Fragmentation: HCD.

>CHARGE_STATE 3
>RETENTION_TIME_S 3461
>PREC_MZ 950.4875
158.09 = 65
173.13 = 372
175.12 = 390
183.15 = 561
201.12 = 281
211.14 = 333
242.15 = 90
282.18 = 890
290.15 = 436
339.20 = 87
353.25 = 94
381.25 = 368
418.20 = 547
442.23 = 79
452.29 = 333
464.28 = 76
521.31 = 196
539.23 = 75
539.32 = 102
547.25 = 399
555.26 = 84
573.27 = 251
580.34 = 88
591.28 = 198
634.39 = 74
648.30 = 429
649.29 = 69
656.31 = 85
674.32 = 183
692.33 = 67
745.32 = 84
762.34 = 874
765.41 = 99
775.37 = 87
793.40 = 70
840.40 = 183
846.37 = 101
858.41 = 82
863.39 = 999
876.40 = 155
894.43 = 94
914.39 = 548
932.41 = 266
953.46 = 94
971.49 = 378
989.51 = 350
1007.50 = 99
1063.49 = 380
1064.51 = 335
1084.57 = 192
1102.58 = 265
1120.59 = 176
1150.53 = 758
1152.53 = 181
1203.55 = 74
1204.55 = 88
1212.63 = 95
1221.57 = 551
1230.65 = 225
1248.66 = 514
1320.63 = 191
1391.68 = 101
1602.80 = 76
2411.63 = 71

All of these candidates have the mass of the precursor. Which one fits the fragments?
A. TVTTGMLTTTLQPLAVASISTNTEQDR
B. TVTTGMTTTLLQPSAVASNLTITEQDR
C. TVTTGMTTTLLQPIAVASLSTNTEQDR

Answer: C

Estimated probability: 99%
Annotated peaks: 158.09: y1-NH3, 173.13: a2, 175.12: y1, 183.15: int PI-CO, 201.12: b2, 211.14: int PI, 242.15: int LQ, 282.18: int PIA, 290.15: y2, 339.20: int LQP, 381.25: int PIAV, 418.20: y3, 442.23: b5-H2O, 452.29: int LLQP, 539.32: int PIAVAS, 547.25: y4, 573.27: b6-H2O, 591.28: b6, 648.30: y5, 674.32: b7-H2O, 692.33: b7, 745.32: y6-NH3, 762.34: y6, 775.37: b8-H2O, 846.37: y7-NH3, 863.39: y7, 876.40: b9-H2O, 894.43: b9, 932.41: y8-H2O, 989.51: b10-H2O, 1007.50: b10, 1063.49: y9, 1102.58: b11-H2O, 1120.59: b11, 1150.53: y10, 1203.55: y11-H2O, 1204.55: y11-NH3, 1221.57: y11, 1230.65: b12-H2O, 1248.66: b12, 1320.63: y12, 1391.68: y13